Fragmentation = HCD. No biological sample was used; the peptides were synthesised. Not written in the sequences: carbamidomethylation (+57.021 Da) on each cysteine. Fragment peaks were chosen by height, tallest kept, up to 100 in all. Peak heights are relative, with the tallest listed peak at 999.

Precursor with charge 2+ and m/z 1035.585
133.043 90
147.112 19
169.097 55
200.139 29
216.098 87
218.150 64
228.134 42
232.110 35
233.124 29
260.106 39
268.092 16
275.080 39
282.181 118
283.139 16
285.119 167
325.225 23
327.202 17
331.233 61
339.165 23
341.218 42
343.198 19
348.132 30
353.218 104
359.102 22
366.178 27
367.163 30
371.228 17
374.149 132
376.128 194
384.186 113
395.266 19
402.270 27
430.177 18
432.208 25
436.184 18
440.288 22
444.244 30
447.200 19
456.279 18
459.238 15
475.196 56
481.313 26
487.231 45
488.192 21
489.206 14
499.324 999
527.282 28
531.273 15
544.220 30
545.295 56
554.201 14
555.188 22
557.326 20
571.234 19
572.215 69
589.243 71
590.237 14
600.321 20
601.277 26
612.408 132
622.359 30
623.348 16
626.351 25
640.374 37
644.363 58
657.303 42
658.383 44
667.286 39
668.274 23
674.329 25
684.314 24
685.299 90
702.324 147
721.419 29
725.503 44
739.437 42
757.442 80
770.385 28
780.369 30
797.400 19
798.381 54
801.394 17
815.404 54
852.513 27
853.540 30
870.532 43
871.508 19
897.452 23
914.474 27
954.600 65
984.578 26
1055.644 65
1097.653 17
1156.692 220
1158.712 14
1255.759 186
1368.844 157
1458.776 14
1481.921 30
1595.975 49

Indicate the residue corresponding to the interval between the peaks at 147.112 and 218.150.
Taking the difference yields 71.038, in agreement with alanine (A), residue mass 71.037.

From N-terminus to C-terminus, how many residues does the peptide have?
Residues: 19.

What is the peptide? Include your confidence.
TNCVNILVTTTQLIPALAK
Chance of being right: 0.99

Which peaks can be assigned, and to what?
133.043 [Imm-C(cam)]; 147.112 [y1]; 169.097 [internal PA]; 200.139 [y2-H2O]; 216.098 [b2]; 218.150 [y2]; 228.134 [internal NI]; 232.110 [internal CV-CO]; 260.106 [internal CV]; 275.080 [internal NC]; 282.181 [internal IPA]; 327.202 [internal VNI]; 331.233 [y3]; 341.218 [internal NIL]; 343.198 [internal TQL]; 348.132 [a3]; 353.218 [internal PALA]; 359.102 [b3-NH3]; 374.149 [internal NCV]; 376.128 [b3]; 395.266 [internal LIPA]; 402.270 [y4]; 432.208 [internal TTTQ]; 440.288 [internal VNIL]; 444.244 [internal TTQL]; 447.200 [a4]; 456.279 [internal TQLI]; 475.196 [b4]; 487.231 [internal CVNI]; 488.192 [internal NCVN]; 499.324 [y5]; 571.234 [b5-H2O]; 572.215 [b5-NH3]; 589.243 [b5]; 612.408 [y6]; 674.329 [a6]; 684.314 [b6-H2O]; 685.299 [b6-NH3]; 702.324 [b6]; 797.400 [b7-H2O]; 798.381 [b7-NH3]; 815.404 [b7]; 897.452 [b8-NH3]; 914.474 [b8]; 954.600 [y9]; 1055.644 [y10]; 1156.692 [y11]; 1255.759 [y12]; 1368.844 [y13]; 1481.921 [y14]; 1595.975 [y15]

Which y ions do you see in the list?
y1, y2, y3, y4, y5, y6, y9, y10, y11, y12, y13, y14 and y15.